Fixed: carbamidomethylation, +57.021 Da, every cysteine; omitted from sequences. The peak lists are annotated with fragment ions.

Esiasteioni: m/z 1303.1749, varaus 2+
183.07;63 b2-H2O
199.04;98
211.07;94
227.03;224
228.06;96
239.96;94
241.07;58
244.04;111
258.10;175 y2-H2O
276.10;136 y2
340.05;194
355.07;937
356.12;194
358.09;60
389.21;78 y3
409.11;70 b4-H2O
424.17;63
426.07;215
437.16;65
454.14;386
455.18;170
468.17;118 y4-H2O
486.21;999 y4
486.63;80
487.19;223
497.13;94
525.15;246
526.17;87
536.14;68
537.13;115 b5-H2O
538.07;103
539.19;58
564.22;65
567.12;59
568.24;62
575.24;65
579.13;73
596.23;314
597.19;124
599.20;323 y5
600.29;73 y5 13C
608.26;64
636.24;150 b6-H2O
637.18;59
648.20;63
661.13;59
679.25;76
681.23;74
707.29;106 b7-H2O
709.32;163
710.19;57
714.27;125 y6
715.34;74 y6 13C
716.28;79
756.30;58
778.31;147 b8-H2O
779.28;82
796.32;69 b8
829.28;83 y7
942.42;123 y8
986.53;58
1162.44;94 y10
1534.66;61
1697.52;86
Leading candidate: SLPEQVAAIYSGINGYLDDIPLEK
Match confidence: 90%
PTMs: none
Elemental formula: C118H185N27O39
Precursor mass error: +1.1 ppm
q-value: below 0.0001
From protein: ATP synthase subunit alpha (atpA, Q112Z6)
Organism: Trichodesmium erythraeum
Observed mass: 2604.335 Da
Stretches of unproven order: S1-A8, I9-N14, G15-Y16, E23-K24

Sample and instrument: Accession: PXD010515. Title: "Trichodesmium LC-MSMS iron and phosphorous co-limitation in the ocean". The sample comes from Trichodesmium erythraeum IMS101. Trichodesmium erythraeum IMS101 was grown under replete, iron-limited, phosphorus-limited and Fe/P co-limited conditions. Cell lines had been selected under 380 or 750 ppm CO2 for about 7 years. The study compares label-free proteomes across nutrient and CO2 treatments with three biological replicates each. Sample conditions: strain: IMS101. For digestion, trypsin was used. The mass spectrometer was Orbitrap Fusion. The fragment scans are low resolution (about ±0.5 m/z).